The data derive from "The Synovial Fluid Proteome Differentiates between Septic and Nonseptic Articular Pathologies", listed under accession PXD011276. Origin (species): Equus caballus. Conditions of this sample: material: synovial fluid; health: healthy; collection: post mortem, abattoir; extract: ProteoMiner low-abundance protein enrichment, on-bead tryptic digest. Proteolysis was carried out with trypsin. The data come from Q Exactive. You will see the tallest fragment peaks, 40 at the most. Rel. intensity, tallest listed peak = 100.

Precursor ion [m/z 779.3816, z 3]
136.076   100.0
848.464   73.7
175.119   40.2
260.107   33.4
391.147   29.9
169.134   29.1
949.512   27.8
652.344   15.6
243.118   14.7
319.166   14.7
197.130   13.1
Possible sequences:
1) VC[+57.0215]MVYDLYETLTPVATAYAR	90%
Modifications: carbamidomethylation on C2; Formula: C105H162N24O32S2; Bonds covered: 6 of 19; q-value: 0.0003
Fragment ions: 136.076 is Imm-Y; 848.464 is y8; 175.119 is y1; 260.107 is b2; 391.147 is b3; 169.134 is internal PV-CO; 949.512 is y9; 652.344 is y6; 197.130 is internal PV